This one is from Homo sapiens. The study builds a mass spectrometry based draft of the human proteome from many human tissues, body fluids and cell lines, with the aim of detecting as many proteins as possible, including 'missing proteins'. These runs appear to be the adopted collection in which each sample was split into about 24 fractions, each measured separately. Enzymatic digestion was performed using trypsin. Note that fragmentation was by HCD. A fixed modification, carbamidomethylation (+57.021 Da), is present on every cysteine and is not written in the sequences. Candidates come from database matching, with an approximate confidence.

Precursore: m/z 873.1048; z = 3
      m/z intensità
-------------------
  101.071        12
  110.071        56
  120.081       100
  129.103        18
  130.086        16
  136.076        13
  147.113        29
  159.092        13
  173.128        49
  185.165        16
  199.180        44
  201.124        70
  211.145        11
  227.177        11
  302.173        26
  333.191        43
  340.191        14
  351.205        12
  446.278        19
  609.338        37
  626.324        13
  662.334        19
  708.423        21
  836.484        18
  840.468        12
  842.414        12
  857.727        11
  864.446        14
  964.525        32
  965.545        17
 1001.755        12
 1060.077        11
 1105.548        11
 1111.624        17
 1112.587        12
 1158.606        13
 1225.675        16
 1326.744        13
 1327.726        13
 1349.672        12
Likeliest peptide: SLTPLEGTQDTFTNFQQVYLWK picked at isotope +1
Estimated probability: 0.85
Modified residues: none
Monoisotopic mass: 2615.2908 Da
Intensity explained: 54%
Cleavages seen: 7 of 21
Observed mass: 2616.293 Da (M+1 peak)
What each peak is:
147.113 y1
333.191 y2
446.278 y3
609.338 y4
964.525 y7
201.124 b2
302.173 b3
129.103 y1-H2O
130.086 y1-NH3
173.128 a2
211.145 PL internal
101.071 Imm-Q
120.081 Imm-F
136.076 Imm-Y
159.092 Imm-W